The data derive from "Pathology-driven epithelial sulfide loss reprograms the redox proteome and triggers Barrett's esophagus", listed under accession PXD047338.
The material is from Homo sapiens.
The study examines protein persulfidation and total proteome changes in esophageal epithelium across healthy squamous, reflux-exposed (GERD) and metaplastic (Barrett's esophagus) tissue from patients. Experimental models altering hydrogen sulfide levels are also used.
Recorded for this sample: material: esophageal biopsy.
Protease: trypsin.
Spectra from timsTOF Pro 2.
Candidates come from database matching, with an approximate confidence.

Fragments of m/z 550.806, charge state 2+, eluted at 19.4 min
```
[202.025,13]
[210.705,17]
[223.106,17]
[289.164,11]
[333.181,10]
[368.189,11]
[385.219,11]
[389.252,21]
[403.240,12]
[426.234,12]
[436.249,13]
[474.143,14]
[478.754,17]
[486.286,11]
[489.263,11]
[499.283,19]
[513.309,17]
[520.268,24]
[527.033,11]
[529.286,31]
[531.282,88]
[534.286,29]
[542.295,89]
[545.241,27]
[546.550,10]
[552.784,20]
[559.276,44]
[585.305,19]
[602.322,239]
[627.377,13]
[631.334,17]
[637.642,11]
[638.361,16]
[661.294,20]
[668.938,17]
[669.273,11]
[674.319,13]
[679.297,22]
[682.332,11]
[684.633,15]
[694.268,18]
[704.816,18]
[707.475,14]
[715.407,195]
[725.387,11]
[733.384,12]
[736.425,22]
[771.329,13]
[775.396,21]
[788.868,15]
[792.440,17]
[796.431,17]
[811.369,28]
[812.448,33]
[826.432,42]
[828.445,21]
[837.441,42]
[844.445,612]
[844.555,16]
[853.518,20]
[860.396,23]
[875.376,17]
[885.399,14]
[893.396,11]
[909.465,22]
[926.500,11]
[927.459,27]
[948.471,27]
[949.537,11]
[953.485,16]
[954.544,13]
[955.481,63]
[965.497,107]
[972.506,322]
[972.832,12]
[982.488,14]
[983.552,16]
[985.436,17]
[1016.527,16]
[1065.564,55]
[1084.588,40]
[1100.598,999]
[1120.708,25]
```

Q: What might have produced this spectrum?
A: KQEIAEINR (prob. 99%)

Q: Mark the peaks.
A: 289.164 (y(2)); 368.189 (b(3)-H2O); 385.219 (y(3)-NH3); 499.283 (b(4)); 531.282 (y(4)); 542.295 (precursor-NH3++); 585.305 (y(5)-NH3); 602.322 (y(5)); 682.332 (b(6)-NH3); 715.407 (y(6)); 812.448 (b(7)); 826.432 (y(7)-H2O); 844.445 (y(7)); 909.465 (b(8)-NH3); 926.500 (b(8)); 955.481 (y(8)-NH3); 972.506 (y(8)); 1100.598 (precursor)

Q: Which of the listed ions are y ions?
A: y2, y4, y5, y6, y7 and y8.

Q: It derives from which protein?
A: Keratin, type II cytoskeletal 6A (KRT6A, P02538), residues 378 to 386 (not unique: other genes encoding it, 2).